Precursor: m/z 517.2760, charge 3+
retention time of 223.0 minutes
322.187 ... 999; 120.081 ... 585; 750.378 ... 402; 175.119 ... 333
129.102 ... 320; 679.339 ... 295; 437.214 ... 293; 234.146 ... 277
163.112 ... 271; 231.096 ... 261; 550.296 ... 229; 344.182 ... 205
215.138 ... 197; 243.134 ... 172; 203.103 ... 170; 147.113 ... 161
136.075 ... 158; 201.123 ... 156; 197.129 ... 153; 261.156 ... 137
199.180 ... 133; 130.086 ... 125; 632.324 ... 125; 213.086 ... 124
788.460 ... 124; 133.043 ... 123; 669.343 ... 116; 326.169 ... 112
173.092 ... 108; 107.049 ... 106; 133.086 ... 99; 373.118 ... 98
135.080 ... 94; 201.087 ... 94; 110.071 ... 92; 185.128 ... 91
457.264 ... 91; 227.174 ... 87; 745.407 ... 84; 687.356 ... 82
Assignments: 120.08: F immonium, 173.09: int AE-28, 175.12: y(1), 185.13: int LA, 197.13: int TL-18, 199.18: int LL-28, 201.09: int AE, 203.10: a(2), 213.09: b(2)-18, 215.14: int TL, 227.17: int LL, 231.10: b(2), 243.13: int EL, 322.19: y(2), 326.17: b(3)-18, 344.18: b(3), 437.21: y(3), 457.26: b(4), 550.30: y(4), 669.34: b(6)-18, 679.34: y(5), 687.36: b(6), 750.38: y(6)
Call: TELLETLAEIDFR
Estimated confidence: 99%
Modified residues: none
Mass error: +1.7 ppm
Intensity explained: 68%
From protein: Huntingtin (HTT, P42858)
Protein's organism: Homo sapiens
Precursor neutral mass: 1548.806 Da

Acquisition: This one is from Homo sapiens. The sample: material: cell line; strain: OVKATE. The protease here was trypsin. The data were collected using HCD fragmentation.